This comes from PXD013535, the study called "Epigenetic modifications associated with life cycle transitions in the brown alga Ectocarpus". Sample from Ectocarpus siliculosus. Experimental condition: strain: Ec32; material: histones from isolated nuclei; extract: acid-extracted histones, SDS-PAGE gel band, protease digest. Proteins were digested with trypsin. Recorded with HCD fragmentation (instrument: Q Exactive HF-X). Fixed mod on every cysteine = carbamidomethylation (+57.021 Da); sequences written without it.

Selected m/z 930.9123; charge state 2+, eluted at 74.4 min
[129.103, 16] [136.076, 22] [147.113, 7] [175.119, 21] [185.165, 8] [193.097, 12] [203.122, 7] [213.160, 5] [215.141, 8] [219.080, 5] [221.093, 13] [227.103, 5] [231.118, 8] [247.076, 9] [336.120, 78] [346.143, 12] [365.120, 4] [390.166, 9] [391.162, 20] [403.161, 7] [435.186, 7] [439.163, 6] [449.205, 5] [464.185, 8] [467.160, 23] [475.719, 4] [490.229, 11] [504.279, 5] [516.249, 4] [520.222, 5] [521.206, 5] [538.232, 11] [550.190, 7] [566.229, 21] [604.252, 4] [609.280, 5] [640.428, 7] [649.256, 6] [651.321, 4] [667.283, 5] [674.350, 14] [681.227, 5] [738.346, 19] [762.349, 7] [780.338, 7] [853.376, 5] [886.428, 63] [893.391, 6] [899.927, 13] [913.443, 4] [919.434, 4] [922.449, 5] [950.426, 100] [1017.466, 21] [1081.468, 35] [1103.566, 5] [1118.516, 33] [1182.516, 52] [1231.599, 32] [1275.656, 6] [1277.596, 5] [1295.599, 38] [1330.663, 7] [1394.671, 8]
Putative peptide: GYDMVLTMPDSM[+15.9949]SLER - near certain, 99%
Mods: oxidation on M12
Matched intensity: 78%
Cleavages seen: 11 of 15
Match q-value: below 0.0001
Protein: Cysteine synthase (CYS, D7G5F6)
Measured neutral mass: 1859.810 Da
Order not shown by the fragments: G1-Y2, S11-M12, S13-E15
Fragment assignments:
  136.076 Y immonium
  175.119 y1+
  185.165 int(VL-CO)
  193.097 a2+
  203.122 int(MV-CO)
  213.160 int(VL)
  215.141 int(LT)
  219.080 int(DM-CO)
  221.093 b2+
  231.118 int(MV)
  247.076 int(DM)
  336.120 b3+
  346.143 int(DMV)
  439.163 a4+
  467.160 b4+
  475.719 y8++
  504.279 y4+
  538.232 a5+
  566.229 b5+
  674.350 y6-CH4SO+
  738.346 y6+
  762.349 b7-H2O+
  853.376 y7+
  886.428 y8-CH4SO+
  893.391 b8-H2O+
  950.426 y8+
  1017.466 y9-CH4SO+
  1081.468 y9+
  1118.516 y10-CH4SO+
  1182.516 y10+
  1231.599 y11-CH4SO+
  1277.596 y11-H2O+
  1295.599 y11+
  1330.663 y12-CH4SO+
  1394.671 y12+